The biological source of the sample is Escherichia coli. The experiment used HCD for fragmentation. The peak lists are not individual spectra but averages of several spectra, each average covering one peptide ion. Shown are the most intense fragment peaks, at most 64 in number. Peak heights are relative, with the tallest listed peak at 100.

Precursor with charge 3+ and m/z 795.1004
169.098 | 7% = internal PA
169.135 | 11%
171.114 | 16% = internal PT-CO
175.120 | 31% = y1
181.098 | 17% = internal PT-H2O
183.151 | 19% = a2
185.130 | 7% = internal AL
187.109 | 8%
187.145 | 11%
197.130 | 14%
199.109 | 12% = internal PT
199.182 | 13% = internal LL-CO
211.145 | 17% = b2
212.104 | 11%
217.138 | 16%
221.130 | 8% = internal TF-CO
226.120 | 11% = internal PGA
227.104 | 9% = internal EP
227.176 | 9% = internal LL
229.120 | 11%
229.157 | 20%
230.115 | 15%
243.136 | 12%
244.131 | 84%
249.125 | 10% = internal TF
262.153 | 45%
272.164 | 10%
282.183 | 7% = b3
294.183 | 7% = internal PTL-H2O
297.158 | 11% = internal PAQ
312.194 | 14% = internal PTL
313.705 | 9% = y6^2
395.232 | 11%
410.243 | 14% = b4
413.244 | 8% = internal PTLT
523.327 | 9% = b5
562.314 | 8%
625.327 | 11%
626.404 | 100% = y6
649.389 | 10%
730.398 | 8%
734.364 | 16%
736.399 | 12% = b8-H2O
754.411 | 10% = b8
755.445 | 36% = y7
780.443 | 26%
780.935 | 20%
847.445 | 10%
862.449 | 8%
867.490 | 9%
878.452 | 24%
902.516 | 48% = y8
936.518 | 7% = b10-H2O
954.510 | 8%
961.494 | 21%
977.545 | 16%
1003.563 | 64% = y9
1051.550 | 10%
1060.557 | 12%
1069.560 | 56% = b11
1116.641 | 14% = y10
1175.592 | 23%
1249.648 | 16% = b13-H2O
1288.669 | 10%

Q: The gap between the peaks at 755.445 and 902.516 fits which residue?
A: Observed difference: 147.071. Matching residue: phenylalanine (F). Residue mass: 147.068.

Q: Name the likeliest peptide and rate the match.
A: LPAQLSGSLSDPTLTFEPGALLR
Estimated confidence: almost certain

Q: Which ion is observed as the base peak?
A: What appears at m/z 626.404 is y6, namely the last 6 residues (PGALLR), charge 1+.

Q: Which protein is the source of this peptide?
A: Probable phospholipid transport protein YdbH (ydbH, P52645), residues 347 to 369.